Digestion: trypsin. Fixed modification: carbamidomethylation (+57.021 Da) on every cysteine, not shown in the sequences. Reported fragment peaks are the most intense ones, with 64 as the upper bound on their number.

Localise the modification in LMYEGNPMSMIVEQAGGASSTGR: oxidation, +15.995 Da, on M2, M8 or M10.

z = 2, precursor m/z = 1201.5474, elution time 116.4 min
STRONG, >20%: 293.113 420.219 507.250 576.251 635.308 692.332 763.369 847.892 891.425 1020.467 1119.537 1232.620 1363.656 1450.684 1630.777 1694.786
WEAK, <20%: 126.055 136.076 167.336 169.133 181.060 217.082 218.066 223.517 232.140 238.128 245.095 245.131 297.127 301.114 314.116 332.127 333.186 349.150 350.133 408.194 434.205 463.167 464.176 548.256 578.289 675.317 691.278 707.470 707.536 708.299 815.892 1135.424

M8, not M10, is consistent with y14 at 1363.656 and y15 at 1450.684. Ion evidence (b2 at 245.131, y17++ at 847.892 and y17 at 1694.786) fits M8, not M2. LMYEGNPM[Oxidation]SMIVEQAGGASSTGR, modified at M8.

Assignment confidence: 0.99
Annotated peaks: Imm-Y 136.076; y2 232.140; int(PM[Oxidation]) 245.095; b2 245.131; int(YE) 293.113; int(EGN) 301.114; int(PM[Oxidation]S-H2O) 314.116; int(PM[Oxidation]S) 332.127; y3 333.186; int(YEG) 350.133; b3 408.194; y4 420.219; int(PM[Oxidation]SM) 463.167; int(YEGN) 464.176; y5 507.250; b5-H2O 576.251; y6 578.289; y7 635.308; int(PM[Oxidation]SMIV) 675.317; b6-NH3 691.278; y8 692.332; b6 708.299; y9 763.369; y17-CH4SO++ 815.892; y17++ 847.892; y10 891.425; y11 1020.467; y12 1119.537; y13 1232.620; y14 1363.656; y15 1450.684; y17-CH4SO 1630.777; y17 1694.786